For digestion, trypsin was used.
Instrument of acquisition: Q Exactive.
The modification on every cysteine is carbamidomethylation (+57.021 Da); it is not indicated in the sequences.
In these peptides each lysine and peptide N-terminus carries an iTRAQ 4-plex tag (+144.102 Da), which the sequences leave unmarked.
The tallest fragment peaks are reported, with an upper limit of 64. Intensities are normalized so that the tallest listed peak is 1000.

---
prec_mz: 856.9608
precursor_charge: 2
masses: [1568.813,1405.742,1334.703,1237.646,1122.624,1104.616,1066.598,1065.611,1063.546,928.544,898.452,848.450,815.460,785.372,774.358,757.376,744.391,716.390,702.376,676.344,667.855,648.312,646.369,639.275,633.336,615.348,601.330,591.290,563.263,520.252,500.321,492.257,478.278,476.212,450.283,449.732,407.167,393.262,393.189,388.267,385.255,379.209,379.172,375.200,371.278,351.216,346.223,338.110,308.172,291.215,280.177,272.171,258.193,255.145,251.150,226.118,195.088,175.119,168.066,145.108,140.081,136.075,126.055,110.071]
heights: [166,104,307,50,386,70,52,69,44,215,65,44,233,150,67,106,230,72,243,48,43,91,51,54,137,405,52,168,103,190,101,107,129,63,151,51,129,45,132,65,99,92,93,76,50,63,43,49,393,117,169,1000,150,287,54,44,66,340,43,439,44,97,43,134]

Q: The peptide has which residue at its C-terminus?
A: Arginine (R)

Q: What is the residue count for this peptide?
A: It contains 14 residues.

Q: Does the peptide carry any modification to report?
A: No, none to report.

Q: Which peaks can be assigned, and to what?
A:
m/z 110.07: immonium H
m/z 136.08: immonium Y
m/z 145.11: intact tag
m/z 175.12: y1
m/z 195.09: internal GH
m/z 251.15: internal HL
m/z 255.15: y2-17
m/z 272.17: y2
m/z 280.18: a1
m/z 308.17: b1
m/z 351.22: a2
m/z 379.21: b2
m/z 407.17: internal PDGH
m/z 449.73: b7^2
m/z 520.25: internal PDGHL
m/z 591.29: b4
m/z 601.33: y5
m/z 633.34: internal PDGHLI
m/z 648.31: b5
m/z 667.86: y12^2
m/z 702.38: y6
m/z 757.38: a6
m/z 785.37: b6
m/z 815.46: y7
m/z 848.45: precursor-17^2
m/z 898.45: b7
m/z 928.54: y8
m/z 1065.61: y9
m/z 1104.62: y10-18
m/z 1122.62: y10
m/z 1237.65: y11
m/z 1334.70: y12
m/z 1405.74: y13

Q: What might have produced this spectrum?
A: YAPDGHLITLSEPR (firm)

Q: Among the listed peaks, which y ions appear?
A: y1, y2, y5, y6, y7, y8, y9, y10, y11, y12 and y13.

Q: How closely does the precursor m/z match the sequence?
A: Error in ppm: +3.2 (calculated m/z 856.9580).